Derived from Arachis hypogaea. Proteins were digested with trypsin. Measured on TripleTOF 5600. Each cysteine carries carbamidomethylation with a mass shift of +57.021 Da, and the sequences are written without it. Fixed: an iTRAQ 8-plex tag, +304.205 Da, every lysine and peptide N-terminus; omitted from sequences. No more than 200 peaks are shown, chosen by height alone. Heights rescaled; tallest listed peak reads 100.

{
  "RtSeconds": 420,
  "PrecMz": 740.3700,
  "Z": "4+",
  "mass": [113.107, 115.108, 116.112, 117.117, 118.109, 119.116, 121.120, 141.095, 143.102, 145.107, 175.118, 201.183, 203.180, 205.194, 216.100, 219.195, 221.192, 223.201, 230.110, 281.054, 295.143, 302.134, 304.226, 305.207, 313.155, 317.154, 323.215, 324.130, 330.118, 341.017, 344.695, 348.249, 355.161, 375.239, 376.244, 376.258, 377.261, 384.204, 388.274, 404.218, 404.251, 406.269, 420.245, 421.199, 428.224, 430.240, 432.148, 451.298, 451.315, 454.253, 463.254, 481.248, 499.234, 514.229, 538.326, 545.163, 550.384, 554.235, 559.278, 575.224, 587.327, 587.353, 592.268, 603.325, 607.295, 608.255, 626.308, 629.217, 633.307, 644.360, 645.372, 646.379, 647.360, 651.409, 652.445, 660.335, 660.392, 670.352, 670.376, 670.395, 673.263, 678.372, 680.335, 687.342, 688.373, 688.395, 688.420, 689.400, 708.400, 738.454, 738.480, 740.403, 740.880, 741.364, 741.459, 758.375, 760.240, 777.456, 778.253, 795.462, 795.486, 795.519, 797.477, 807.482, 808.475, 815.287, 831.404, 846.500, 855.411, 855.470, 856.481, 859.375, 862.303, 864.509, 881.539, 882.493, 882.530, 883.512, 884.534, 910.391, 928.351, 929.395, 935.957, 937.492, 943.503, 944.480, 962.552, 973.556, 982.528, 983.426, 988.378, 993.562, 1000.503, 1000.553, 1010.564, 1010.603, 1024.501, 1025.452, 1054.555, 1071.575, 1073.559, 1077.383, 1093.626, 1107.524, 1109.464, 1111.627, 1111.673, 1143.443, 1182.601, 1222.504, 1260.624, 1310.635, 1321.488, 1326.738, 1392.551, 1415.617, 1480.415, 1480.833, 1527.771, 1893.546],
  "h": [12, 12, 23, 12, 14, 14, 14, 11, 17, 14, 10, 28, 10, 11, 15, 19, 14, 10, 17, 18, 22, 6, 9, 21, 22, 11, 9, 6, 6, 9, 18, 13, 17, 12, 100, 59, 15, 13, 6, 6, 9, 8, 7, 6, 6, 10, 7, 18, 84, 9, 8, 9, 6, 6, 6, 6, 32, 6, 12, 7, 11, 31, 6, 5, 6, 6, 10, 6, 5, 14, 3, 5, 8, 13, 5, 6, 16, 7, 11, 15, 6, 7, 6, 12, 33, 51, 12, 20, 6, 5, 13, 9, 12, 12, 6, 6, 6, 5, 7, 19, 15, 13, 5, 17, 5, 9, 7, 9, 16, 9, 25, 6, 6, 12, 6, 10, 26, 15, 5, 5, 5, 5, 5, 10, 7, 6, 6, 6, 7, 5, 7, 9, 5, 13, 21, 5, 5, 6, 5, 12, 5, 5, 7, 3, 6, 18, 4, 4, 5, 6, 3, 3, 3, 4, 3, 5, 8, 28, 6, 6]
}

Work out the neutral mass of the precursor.
Neutral mass = 4 × (m/z − 1.00728) = 2957.451 Da.

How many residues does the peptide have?
25 residues.

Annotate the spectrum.
- reporter ion, 113.107
- reporter ion, 115.108
- reporter ion, 116.112
- reporter ion, 117.117
- reporter ion, 118.109
- reporter ion, 119.116
- reporter ion, 121.120
- int(ASG), 216.100
- a1, 348.249
- b1, 376.244
- y1, 451.315
- y2, 550.384
- b3, 587.353
- b4-18, 670.376
- b4, 688.395
- b4 M+1, 689.400
- y4, 738.480
- y5, 795.486
- b6, 856.481
- y6-18, 864.509
- y6, 882.530
- y16-17^2, 935.957
- b7, 943.503
- b8-18, 982.528
- y7-17, 993.562
- b8, 1000.553
- y7, 1010.564
- b9-17, 1054.555
- b9, 1071.575
- y8-18, 1093.626
- y8, 1111.627
- y10, 1326.738
- y12-17, 1527.771

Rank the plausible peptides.
APNTPASGANGDGSMSQTQSGSTVK
P(correct): 0.99

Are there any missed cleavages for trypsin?
No.

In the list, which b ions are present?
b1, b3, b4, b6, b7, b8 and b9.